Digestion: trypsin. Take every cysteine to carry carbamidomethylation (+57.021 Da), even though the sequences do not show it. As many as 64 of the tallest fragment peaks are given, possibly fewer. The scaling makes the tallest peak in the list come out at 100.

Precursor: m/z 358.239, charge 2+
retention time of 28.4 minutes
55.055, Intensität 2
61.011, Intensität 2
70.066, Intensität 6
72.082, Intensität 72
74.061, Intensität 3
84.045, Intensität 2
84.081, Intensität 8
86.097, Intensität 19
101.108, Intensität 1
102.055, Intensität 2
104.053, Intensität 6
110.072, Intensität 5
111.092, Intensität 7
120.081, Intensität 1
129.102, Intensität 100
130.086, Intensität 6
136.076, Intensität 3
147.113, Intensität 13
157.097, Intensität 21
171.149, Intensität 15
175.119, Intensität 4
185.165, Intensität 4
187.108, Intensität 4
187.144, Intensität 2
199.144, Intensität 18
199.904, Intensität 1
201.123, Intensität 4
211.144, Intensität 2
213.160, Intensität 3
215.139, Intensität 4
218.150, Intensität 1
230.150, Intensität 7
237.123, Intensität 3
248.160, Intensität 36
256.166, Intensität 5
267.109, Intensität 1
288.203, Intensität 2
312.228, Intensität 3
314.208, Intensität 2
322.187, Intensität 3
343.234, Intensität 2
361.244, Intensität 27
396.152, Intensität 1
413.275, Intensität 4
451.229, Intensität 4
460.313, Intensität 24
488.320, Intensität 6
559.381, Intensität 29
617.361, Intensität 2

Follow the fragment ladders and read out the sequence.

The uncharged mass of the precursor at m/z 358.239 (2+) is 714.463 Da.

For the y series, read from the C-terminus and start from water plus a proton (19.018):
y1 147.113: +128.095 = K
y2 248.160: +101.047 = T
y3 361.244: +113.084 = L/I
y4 460.313: +99.069 = V
y5 559.381: +99.068 = V
MH+ - last y ion: 156.09 = a gap that could be R, or G + V

b series (read from the N-terminus; start 1.007, a proton):
b(n) 157.097: +156.090 = a gap that could be R, or G + V
b(n) 256.166: +99.069 = V

Sequence with mass gaps: <gap 156.090>VVLTK. Leu and Ile weigh the same, so both are written L.

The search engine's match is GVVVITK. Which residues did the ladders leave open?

- GV: calculated 156.090, observed 156.090
The whole peptide comes to 714.464 Da, against 714.463 measured.

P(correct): 0.98
Assigned peaks:
147.113,y1
248.160,y2
361.244,y3
460.313,y4
559.381,y5
157.097,b2
256.166,b3
130.086,y1-NH3
230.150,y2-H2O
343.234,y3-H2O
129.102,a2
171.149,int VV-CO
185.165,int VI-CO
187.144,int IT-CO
199.144,int VV
213.160,int VI
215.139,int IT
312.228,int VVI
314.208,int VIT
413.275,int VVIT
72.082,Imm-V
74.061,Imm-T
84.081,Imm-K-NH3
86.097,Imm-L/I
101.108,Imm-K